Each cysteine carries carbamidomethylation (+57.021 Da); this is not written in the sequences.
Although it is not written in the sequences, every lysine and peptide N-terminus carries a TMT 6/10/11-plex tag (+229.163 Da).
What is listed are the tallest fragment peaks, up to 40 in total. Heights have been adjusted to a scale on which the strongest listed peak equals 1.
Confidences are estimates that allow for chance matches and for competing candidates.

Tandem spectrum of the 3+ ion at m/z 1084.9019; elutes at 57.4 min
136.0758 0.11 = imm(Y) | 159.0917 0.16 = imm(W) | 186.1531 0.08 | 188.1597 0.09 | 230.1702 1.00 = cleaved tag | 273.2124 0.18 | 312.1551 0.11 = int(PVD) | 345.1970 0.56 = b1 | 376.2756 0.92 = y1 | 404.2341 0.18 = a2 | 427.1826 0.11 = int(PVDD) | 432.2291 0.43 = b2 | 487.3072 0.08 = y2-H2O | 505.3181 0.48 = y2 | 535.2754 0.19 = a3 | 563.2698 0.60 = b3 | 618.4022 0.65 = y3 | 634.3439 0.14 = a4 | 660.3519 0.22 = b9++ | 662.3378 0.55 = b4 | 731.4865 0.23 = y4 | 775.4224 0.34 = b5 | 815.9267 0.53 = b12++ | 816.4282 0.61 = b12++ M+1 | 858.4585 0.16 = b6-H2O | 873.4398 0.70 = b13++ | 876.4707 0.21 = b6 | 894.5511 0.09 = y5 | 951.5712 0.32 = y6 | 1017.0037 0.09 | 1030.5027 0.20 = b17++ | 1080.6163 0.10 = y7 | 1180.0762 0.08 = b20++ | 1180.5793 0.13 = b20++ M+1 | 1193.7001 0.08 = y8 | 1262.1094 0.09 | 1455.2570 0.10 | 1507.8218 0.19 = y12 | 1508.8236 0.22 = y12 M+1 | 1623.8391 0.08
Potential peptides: {"DSMVLTWTRPVDDGGAEIEGYILEK": "very high"}
PTMs: only the fixed ones
Chemical formula: C139[13C]8H232N32[15N]2O46S
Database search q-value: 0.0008
Protein: Titin (Ttn, A2ASS6)
Protein's organism: Mus musculus
Stretches of unproven order: W7-R9, P10-D12, G14-E17

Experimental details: Taxonomy: Mus musculus. Protein cleavage by trypsin. Fragment spectra were generated by HCD and measured on Q Exactive.